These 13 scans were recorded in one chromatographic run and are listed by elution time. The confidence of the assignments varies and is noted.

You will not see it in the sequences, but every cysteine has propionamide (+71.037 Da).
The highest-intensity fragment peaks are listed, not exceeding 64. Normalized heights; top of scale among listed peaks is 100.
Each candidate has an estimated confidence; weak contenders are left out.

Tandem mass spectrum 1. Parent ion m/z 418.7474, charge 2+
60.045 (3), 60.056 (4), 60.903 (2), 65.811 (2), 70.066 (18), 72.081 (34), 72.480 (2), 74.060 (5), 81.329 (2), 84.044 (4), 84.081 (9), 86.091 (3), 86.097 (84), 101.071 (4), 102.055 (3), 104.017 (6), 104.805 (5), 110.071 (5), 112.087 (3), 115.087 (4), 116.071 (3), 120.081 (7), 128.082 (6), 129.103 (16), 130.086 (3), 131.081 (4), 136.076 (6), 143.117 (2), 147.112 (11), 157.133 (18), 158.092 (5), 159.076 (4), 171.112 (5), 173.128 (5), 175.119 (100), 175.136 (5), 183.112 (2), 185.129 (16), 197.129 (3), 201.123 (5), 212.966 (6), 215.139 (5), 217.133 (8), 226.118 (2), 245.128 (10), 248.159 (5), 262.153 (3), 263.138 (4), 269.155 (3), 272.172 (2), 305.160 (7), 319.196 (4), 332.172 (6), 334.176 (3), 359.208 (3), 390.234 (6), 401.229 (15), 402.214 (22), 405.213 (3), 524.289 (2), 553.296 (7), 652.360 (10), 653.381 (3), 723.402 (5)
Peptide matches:
1. LAVYAATK	98%
Precursor mass error: -0.1 ppm
Matched intensity: 43%
Peptide ends: one end was not made by the enzyme
Annotated peaks: imm. L/I = 86.10, imm. V = 72.08, a_2 = 157.13, b_2 = 185.13, y_1-18 = 129.10, y_1 = 147.11, y_6 = 652.36, imm. K-17 = 84.08, y_5 = 553.30, y_4 = 390.23, imm. Y = 136.08, imm. T = 74.06, y_7 = 723.40, y_2 = 248.16, y_3 = 319.20, AVYA internal = 405.21, y_1-17 = 130.09, AVY internal = 334.18

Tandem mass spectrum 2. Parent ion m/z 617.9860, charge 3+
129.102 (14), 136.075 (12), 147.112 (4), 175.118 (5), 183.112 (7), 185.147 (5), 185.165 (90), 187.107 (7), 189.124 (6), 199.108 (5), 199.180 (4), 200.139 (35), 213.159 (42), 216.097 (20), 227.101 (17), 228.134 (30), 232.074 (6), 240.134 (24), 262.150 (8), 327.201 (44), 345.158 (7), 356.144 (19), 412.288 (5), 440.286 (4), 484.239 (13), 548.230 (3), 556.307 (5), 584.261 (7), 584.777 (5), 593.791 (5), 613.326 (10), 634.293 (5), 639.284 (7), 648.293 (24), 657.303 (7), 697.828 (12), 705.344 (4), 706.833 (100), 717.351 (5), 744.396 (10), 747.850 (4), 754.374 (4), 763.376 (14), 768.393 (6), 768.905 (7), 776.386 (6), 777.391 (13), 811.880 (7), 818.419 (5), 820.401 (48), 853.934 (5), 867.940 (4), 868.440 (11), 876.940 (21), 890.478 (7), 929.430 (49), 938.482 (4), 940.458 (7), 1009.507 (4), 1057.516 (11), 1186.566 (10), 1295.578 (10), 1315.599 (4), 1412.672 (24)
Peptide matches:
1. VLNLPEEKPDRGEEGAV	99%
Precursor mass error: -0.7 ppm
Matched intensity: 65%
Peptide ends: one end was not made by the enzyme
Annotated peaks: y_13^2 = 706.83, a_2 = 185.17, y_9 = 929.43, y_15^2 = 820.40, b_3 = 327.20, b_2 = 213.16, y_3-18 = 228.13, y_13 = 1412.67, y_16^2 = 876.94, PEE internal = 356.14, PE internal = 227.10, y_14^2 = 763.38, PEEK internal = 484.24, y_13-18^2 = 697.83, y_10 = 1057.52, y_11 = 1186.57, y_15-17^2 = 811.88, y_2 = 189.12, PE-28 internal = 199.11, y_7 = 717.35, y_11^2 = 593.79, a_4 = 412.29, y_11-18^2 = 584.78, y_12 = 1315.60, b_16^2 = 867.94, b_4 = 440.29, y_14-18^2 = 754.37

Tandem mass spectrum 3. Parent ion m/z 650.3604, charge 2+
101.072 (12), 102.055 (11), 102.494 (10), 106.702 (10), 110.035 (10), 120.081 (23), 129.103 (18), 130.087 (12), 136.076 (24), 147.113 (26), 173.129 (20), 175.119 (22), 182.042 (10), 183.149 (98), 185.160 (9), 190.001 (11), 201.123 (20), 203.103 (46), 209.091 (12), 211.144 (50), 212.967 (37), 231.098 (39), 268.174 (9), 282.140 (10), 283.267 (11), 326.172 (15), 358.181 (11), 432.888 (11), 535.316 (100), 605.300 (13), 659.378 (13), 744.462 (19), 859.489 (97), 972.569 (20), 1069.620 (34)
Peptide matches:
1. TEPLN[+0.9840]SLQVAVK	90%
Precursor mass error: -1.5 ppm
Matched intensity: 71%
Annotated peaks: y_10^2 = 535.32, PL-28 internal = 183.15, y_8 = 859.49, PL internal = 211.14, a_2 = 203.10, b_2 = 231.10, y_10 = 1069.62, y_1 = 147.11, SL internal = 201.12, y_9 = 972.57, SL-28 internal = 173.13, y_7 = 744.46, y_1-18 = 129.10, PLN[+0.9840] internal = 326.17, y_1-17 = 130.09, imm. Q = 101.07, imm. E = 102.06

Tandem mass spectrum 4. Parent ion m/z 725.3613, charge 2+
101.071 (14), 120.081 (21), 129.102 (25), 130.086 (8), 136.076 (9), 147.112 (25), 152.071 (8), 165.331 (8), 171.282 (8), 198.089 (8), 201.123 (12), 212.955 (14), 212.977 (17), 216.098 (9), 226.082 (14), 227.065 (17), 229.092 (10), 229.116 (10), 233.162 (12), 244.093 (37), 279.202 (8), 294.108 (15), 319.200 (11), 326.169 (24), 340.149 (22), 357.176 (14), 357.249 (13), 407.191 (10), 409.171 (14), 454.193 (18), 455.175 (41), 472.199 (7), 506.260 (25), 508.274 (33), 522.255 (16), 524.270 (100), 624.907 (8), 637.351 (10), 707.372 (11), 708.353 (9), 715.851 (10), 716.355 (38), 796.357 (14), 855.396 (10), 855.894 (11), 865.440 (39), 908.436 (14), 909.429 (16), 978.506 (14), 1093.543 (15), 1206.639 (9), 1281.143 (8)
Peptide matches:
1. QDLDINNIP[+15.9949]TYK	50%
Annotated peaks: y_4 = 524.27, b_4-17 = 455.18, y_7 = 865.44, parent-18^2 = 716.36, b_2 = 244.09, y_1-18 = 129.10, y_1 = 147.11, y_4-18 = 506.26, b_3-17 = 340.15, b_4-18 = 454.19, b_2-17 = 227.07, b_8-17 = 909.43, y_9 = 1093.54, a_1 = 101.07, b_3 = 357.18, b_7-17 = 796.36, y_8 = 978.51, b_2-18 = 226.08, b_8-18 = 908.44, DL-28 internal = 201.12, DL internal = 229.12, NN internal = 229.09, y_5 = 637.35, imm. Y = 136.08, a_2 = 216.10, y_10 = 1206.64, y_1-17 = 130.09, b_4 = 472.20

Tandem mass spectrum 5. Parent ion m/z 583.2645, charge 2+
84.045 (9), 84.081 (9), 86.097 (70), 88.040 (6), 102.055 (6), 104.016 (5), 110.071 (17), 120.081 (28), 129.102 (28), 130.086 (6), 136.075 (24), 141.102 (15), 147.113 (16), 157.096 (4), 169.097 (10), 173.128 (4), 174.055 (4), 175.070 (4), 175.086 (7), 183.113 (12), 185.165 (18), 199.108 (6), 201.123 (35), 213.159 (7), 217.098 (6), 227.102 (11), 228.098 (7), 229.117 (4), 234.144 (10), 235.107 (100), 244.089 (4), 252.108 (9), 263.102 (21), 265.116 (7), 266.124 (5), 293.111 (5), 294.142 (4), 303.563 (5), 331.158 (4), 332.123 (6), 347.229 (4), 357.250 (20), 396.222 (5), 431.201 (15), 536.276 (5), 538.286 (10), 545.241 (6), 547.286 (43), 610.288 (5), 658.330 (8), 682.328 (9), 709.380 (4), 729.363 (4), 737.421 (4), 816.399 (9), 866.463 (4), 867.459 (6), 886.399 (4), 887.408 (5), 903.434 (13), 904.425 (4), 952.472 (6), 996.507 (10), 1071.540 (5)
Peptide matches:
1. DFSSALNHQF	95%
Precursor mass error: -4.7 ppm
Matched intensity: 44%
Peptide ends: one end was not made by the enzyme
Annotated peaks: a_2 = 235.11, imm. L/I = 86.10, imm. F = 120.08, b_2 = 263.10, imm. H = 110.07, y_3 = 431.20, y_8 = 903.43, NH internal = 252.11, imm. Q-17 = 84.05, y_7 = 816.40, y_5 = 658.33, a_1 = 88.04, y_4 = 545.24, b_3-18 = 332.12, HQ internal = 266.12, y_6 = 729.36, y_8-17 = 886.40, SS internal = 175.07, y_2 = 294.14

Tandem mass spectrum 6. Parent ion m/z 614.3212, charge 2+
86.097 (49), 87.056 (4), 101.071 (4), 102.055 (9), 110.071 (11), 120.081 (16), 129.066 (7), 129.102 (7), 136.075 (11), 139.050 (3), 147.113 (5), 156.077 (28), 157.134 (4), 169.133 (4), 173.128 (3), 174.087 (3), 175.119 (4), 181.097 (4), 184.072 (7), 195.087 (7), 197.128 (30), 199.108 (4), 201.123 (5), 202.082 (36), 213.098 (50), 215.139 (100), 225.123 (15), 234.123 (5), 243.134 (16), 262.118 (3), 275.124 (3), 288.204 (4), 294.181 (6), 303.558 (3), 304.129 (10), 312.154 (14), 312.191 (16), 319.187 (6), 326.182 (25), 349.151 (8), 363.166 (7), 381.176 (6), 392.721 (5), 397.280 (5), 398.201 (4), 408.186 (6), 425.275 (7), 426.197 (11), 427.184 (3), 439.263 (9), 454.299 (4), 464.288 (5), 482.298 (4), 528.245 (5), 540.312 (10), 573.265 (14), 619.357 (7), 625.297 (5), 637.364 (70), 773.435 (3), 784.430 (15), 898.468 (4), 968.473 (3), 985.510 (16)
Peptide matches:
1. EISNFPTLIGH	99%
Precursor mass error: -1.4 ppm
Matched intensity: 81%
Peptide ends: one end was not made by the enzyme
Annotated peaks: a_2 = 215.14, y_6 = 637.36, y_2 = 213.10, imm. L/I = 86.10, SN internal = 202.08, y_1 = 156.08, y_3 = 326.18, y_9 = 985.51, b_2 = 243.13, imm. F = 120.08, PTL internal = 312.19, y_7 = 784.43, b_2-18 = 225.12, b_5-18 = 573.27, b_3-18 = 312.15, b_4-18 = 426.20, imm. H = 110.07, y_5 = 540.31, y_4 = 439.26, a_1 = 102.06, SNF internal = 349.15, y_6-18 = 619.36, PTLI internal = 425.28, SN-18 internal = 184.07, y_2-18 = 195.09, PTL-18 internal = 294.18, y_6^2 = 319.19, IS internal = 201.12, NF-28 internal = 234.12, y_7^2 = 392.72, PTLIG internal = 482.30, imm. N = 87.06, y_8 = 898.47, PT-18 internal = 181.10, PT internal = 199.11, NF internal = 262.12, SN-28 internal = 174.09, IS-28 internal = 173.13, b_4-17 = 427.18, y_9-17 = 968.47

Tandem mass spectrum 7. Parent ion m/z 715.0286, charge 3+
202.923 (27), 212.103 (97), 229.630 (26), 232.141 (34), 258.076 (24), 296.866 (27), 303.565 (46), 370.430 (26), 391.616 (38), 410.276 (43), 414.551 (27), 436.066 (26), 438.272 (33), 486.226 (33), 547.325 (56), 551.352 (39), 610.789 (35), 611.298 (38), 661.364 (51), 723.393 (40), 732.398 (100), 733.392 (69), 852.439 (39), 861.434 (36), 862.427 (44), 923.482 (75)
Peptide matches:
1. PGGLLLGDEAPN[+0.9840]FEANTTIGR	35%
Annotated peaks: y_7 = 732.40, b_3 = 212.10, b_10 = 923.48, y_5 = 547.33, y_6 = 661.36, a_5 = 410.28, b_8 = 723.39, b_6 = 551.35, b_9 = 852.44, y_8 = 861.43, y_11^2 = 610.79, y_2 = 232.14, b_5 = 438.27

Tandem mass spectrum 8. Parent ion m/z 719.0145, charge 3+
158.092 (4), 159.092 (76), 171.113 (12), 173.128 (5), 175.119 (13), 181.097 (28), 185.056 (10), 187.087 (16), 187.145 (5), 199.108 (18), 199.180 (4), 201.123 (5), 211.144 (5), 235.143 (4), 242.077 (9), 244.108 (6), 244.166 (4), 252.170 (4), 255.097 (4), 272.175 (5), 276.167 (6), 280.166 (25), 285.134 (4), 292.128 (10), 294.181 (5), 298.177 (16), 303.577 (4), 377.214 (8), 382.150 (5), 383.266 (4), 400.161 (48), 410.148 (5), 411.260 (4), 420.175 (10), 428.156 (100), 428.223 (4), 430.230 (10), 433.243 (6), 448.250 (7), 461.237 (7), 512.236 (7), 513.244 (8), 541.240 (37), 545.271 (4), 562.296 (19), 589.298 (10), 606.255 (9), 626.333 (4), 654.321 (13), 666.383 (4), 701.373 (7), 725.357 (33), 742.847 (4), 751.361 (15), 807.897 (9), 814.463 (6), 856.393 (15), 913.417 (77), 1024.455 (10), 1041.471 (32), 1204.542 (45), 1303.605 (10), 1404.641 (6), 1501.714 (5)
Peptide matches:
1. SN[-17.0265]GWILPTVYQGMYNATTR	70%
Annotated peaks: b_4 = 428.16, y_8 = 913.42, imm. W = 159.09, a_4 = 400.16, y_10 = 1204.54, b_5 = 541.24, y_6 = 725.36, y_9 = 1041.47, PT-18 internal = 181.10, PTV-18 internal = 280.17, y_5 = 562.30, PT internal = 199.11, PTV internal = 298.18, y_13^2 = 751.36, y_7 = 856.39, y_1 = 175.12, b_6 = 654.32, PT-28 internal = 171.11, YQ internal = 292.13, y_11 = 1303.61, y_9-17 = 1024.46, PTVYQ internal = 589.30, b_2 = 185.06, b_3 = 242.08, y_14^2 = 807.90, y_3 = 377.21, a_5 = 513.24, y_4 = 448.25, PTVY internal = 461.24, y_9-18^2 = 512.24, GW internal = 244.11, y_2 = 276.17, y_12 = 1404.64, TV internal = 201.12, b_4-18 = 410.15, LP internal = 211.14, y_13 = 1501.71, TV-28 internal = 173.13, LPTV internal = 411.26, y_13-17^2 = 742.85, y_5-17 = 545.27, y_1-17 = 158.09, a_6 = 626.33

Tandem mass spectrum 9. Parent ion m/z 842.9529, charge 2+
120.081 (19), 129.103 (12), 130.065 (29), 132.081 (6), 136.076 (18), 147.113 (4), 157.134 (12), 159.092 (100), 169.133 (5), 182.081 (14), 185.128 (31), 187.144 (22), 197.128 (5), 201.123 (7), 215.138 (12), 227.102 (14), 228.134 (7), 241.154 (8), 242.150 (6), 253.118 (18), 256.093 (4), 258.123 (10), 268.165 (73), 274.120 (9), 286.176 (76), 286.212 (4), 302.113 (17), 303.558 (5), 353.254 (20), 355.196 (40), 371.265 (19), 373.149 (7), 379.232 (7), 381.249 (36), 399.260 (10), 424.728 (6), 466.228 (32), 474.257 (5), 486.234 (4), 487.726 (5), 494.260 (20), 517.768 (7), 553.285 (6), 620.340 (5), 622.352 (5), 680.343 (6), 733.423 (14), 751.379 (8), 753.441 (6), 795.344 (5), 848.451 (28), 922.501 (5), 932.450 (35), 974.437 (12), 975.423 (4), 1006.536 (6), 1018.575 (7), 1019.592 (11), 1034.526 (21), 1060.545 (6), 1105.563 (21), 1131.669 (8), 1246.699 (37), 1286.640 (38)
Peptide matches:
1. LATLPEKPPAIDWAY	99%
Precursor mass error: +2.4 ppm
Matched intensity: 67%
Peptide ends: one end was not made by the enzyme
Annotated peaks: imm. W = 159.09, b_3 = 286.18, b_3-18 = 268.17, PEK internal = 355.20, y_11 = 1286.64, b_12 = 1246.70, b_4-18 = 381.25, y_8 = 932.45, b_2 = 185.13, TL-28 internal = 187.14, PPAID internal = 494.26, a_4 = 371.27, y_2 = 253.12, imm. Y = 136.08, DW internal = 302.11, PE internal = 227.10, y_1 = 182.08, a_2 = 157.13, TL internal = 215.14, b_4 = 399.26, WA internal = 258.12, DW-28 internal = 274.12, b_11 = 1131.67, DWA internal = 373.15, PPAI internal = 379.23, y_9 = 1060.55, PPAIDW internal = 680.34, PEKPPA internal = 620.34, TL-18 internal = 197.13, AIDW internal = 486.23

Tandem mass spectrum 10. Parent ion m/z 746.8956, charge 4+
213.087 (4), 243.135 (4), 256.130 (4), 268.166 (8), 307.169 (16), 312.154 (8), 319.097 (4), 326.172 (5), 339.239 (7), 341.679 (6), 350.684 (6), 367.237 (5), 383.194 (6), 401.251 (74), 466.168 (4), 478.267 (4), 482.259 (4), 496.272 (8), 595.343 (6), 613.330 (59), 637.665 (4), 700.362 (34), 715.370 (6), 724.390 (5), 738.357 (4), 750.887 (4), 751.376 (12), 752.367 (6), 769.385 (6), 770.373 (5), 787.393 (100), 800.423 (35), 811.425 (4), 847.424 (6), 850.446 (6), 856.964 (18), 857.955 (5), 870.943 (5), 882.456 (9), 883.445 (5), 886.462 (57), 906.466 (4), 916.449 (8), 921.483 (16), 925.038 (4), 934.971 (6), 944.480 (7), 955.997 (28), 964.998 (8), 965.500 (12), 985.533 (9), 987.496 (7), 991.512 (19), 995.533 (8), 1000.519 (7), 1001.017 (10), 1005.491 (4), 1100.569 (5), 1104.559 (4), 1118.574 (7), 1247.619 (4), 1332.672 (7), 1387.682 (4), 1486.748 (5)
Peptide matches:
1. IGPVEVESALAEHPAVLESAVVSSPDP[+15.9949]IR	70%
Annotated peaks: y_7 = 787.39, y_3 = 401.25, y_5 = 613.33, y_8 = 886.46, b_16^2 = 800.42, y_6 = 700.36, b_19-18^2 = 956.00, b_20-18^2 = 991.51, b_17^2 = 856.96, y_5^2 = 307.17, b_18^2 = 921.48, b_19^2 13C = 965.50, b_20^2 13C = 1001.02, y_9 = 985.53, b_9 = 882.46, b_19^2 = 965.00, b_5 = 496.27, b_10 = 995.53, b_3 = 268.17, a_4 = 339.24, b_20^2 = 1000.52, b_13 = 1332.67, GPVE internal = 383.19, b_6 = 595.34, y_7-18 = 769.39, y_6^2 = 350.68, y_6-18^2 = 341.68, b_14^2 = 715.37, b_7 = 724.39, PVE internal = 326.17, y_7-17 = 770.37, b_4 = 367.24, b_5-18 = 478.27, y_26^3 = 906.47, PD internal = 213.09, LE internal = 243.14, b_8 = 811.43, b_15^2 = 750.89

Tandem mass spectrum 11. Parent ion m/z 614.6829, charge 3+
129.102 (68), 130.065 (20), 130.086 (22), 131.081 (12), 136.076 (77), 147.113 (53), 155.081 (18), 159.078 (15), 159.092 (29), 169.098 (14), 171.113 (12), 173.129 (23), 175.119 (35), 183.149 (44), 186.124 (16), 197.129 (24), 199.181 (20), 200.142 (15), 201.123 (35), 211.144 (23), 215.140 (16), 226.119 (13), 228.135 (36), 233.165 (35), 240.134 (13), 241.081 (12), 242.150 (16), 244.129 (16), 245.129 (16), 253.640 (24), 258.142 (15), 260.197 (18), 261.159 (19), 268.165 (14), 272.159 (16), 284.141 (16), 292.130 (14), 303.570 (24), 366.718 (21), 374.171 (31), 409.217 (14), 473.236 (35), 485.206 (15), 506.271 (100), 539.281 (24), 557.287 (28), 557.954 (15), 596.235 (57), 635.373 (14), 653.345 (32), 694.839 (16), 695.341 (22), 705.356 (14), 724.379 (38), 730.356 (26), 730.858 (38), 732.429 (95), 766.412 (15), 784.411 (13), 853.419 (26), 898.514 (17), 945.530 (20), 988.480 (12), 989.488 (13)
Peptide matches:
1. QIDTVINLNVPFEVIK	99%
Precursor mass error: -1.6 ppm
Matched intensity: 30%
Peptide ends: one end was not made by the enzyme
Annotated peaks: y_6 = 732.43, y_1-18 = 129.10, y_1 = 147.11, VPFE internal = 473.24, b_6-17 = 653.35, PFE internal = 374.17, b_5 = 557.29, b_5-18 = 539.28, y_1-17 = 130.09, y_6^2 = 366.72, y_8 = 945.53, y_2 = 260.20, b_2 = 242.15, b_7-18 = 766.41, y_5 = 635.37, b_7 = 784.41

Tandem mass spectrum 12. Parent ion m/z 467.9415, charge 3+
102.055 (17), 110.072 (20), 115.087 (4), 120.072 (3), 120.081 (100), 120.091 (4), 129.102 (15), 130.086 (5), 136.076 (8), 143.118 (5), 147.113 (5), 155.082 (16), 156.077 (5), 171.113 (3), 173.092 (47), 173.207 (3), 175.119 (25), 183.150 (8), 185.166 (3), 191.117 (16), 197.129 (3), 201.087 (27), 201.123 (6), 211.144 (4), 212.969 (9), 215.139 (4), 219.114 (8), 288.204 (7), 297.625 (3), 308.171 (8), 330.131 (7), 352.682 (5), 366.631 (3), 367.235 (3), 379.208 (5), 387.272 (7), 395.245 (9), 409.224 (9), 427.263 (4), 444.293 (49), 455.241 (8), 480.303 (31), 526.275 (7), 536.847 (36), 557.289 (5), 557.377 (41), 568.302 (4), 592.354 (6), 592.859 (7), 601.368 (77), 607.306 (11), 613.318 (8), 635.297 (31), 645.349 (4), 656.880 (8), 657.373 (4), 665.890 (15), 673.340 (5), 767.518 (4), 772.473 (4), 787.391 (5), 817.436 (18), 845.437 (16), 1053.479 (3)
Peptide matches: no confident match

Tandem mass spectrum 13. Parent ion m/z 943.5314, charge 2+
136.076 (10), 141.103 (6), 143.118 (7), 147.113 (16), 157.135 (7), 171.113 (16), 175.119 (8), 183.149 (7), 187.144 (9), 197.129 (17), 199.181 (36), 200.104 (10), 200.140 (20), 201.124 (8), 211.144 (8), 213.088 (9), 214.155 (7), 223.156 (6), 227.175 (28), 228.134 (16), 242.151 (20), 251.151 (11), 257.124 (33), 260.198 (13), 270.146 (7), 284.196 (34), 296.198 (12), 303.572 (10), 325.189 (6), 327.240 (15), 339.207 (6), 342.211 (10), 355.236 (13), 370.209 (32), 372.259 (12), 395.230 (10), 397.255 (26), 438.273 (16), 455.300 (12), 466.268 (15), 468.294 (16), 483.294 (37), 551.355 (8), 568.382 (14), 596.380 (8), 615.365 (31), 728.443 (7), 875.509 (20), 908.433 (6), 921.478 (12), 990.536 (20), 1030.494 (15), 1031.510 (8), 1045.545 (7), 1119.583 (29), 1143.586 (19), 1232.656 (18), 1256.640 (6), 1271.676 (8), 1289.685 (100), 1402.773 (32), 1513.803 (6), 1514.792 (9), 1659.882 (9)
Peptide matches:
1. LLGAQIGLEDFIFAHIK isolated at M+1	99%
Matched intensity: 69%
Annotated peaks: y_11 = 1289.69, b_5 = 483.29, a_2 = 199.18, b_3 = 284.20, GAQ internal = 257.12, LGAQ internal = 370.21, y_12 = 1402.77, y_5 = 615.37, y_9 = 1119.58, b_2 = 227.18, y_3 = 397.26, y_7 = 875.51, QI internal = 242.15, y_8 = 990.54, y_10 = 1232.66, y_4 = 468.29, LG internal = 171.11, y_1 = 147.11, a_4 = 327.24, b_5-17 = 466.27, a_6 = 568.38, b_4 = 355.24, y_2 = 260.20, a_5 = 455.30, HI internal = 251.15, AQ internal = 200.10, b_6 = 596.38, y_11-18 = 1271.68, y_6 = 728.44, QI-28 internal = 214.16, LG-28 internal = 143.12, y_13-17 = 1513.80, HI-28 internal = 223.16

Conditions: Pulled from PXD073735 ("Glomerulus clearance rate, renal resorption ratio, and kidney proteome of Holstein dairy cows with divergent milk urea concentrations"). The sample comes from Bos taurus. The sample: strain: German Holstein; material: kidney cortex and medulla; medium: total mixed ration, 15% crude protein. The protease here was trypsin. Instrument | Q Exactive HF.